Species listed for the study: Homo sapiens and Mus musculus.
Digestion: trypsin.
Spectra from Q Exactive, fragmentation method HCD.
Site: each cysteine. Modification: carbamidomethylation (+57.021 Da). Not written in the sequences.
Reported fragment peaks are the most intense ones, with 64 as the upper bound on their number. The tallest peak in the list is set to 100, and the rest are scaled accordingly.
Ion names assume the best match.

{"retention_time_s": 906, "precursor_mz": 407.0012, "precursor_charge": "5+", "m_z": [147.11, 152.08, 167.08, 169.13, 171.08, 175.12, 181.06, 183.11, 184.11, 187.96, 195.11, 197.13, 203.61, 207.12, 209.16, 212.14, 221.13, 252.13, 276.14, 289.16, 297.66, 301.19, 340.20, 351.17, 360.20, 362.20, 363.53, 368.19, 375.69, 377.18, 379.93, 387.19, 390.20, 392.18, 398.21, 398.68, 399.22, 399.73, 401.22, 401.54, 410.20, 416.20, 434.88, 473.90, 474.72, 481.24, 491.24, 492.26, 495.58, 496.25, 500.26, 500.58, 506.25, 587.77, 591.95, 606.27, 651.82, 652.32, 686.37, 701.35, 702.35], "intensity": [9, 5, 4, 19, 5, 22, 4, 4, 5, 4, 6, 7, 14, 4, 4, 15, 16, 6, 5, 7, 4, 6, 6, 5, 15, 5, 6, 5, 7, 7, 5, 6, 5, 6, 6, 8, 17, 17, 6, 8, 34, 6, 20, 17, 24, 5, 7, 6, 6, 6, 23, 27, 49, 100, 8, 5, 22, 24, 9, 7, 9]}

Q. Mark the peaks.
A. 175.12: y1+ +R | 289.16: y2+ +N | 360.20: y3+ +A | 491.24: y4+ +M | 606.27: y5+ +D | 410.20: y7++ +GR | 474.72: y8++ +E | 587.77: y10++ +PE | 392.18: y10+++ | 651.82: y11++ +K | 434.88: y11+++ | 701.35: y12++ +V | 500.26: y13+++ +P | 276.14: b2+ +M(+15.99)K | 212.14: b2-CH4SO+ | 340.20: b3-CH4SO+ | 169.13: int(PV-CO) | 197.13: int(PV) | 652.32: y11++ isotope

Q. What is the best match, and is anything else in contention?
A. M(+15.99)KQEPVKPEEGRDMANR - near certain

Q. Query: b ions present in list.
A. b2.